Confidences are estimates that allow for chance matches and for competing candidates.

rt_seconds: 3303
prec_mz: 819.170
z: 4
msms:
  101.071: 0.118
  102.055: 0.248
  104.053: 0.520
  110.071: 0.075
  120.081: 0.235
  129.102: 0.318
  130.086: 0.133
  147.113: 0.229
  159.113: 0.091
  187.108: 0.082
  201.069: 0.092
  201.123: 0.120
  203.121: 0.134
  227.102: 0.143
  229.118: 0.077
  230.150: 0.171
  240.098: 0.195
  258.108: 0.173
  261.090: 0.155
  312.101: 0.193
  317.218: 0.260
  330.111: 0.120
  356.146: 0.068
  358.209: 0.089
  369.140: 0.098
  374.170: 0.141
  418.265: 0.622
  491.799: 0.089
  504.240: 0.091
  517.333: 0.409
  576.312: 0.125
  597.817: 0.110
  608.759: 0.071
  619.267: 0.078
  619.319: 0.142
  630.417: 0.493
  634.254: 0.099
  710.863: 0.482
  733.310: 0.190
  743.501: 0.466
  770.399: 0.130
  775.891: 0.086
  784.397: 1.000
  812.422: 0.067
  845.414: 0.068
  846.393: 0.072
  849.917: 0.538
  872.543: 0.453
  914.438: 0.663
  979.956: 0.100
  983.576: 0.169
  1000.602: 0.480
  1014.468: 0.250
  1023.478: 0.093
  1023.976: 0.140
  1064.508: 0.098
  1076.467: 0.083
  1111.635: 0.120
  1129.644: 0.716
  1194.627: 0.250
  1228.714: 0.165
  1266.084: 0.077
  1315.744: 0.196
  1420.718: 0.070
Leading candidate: TKQFAPIHAEAPEFMEMSVEQEILVTGIK, probability 0.99
Mods: none
Monoisotopic mass: 3272.6461 Da
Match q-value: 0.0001
Protein: ATP synthase F(1) complex subunit beta, mitochondrial (ATP5F1B, P06576)
Position in protein: 160-188
Species: Homo sapiens
Order not shown by the fragments: T1-K2, F4-A5, P6-A11, P12-E13, G27-I28
Peak annotations:
101.071 → imm Q
102.055 → imm E
104.053 → imm M
110.071 → imm H
120.081 → imm F
129.102 → y1-H2O
130.086 → y1-NH3
147.113 → y1
159.113 → y3++
187.108 → int SV
201.123 → y4-NH3++
227.102 → int PE
229.118 → int VE
230.150 → b2
240.098 → int EQ-H2O
258.108 → int EQ
261.090 → int ME
317.218 → y3
358.209 → b3
374.170 → int PEF
418.265 → y4
491.799 → y9-H2O++
517.333 → y5
576.312 → b5
597.817 → b11++
619.319 → int PIHAEA
630.417 → y6
634.254 → int PEFME
710.863 → b13++
743.501 → y7
775.891 → b14-NH3++
784.397 → b14++
849.917 → b15++
872.543 → y8
914.438 → b16++
979.956 → b17++
983.576 → y9-NH3
1000.602 → y9
1014.468 → b18-H2O++
1023.478 → b18++
1023.976 → b18++ iso1
1111.635 → y10-H2O
1129.644 → y10
1194.627 → b11
1228.714 → y11
1266.084 → b22++
1315.744 → y12
1420.718 → b13
Probable second peptide in the scan: MVSLLQEKNDLQLQVQAEQDNLNDAEER (4+), giving y4 504.240, y5 619.267, y6 733.310, y7 846.393

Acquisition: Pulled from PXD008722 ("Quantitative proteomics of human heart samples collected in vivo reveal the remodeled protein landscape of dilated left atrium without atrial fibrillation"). The sample originates from Homo sapiens. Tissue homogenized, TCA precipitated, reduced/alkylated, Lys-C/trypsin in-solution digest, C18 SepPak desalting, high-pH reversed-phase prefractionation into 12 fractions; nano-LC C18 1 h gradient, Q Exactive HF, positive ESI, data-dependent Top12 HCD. Experimental condition: material: right atrium biopsy; clinical group: mitral valve regurgitation; fraction: 10. Protease: trypsin. Spectra were acquired by HCD fragmentation.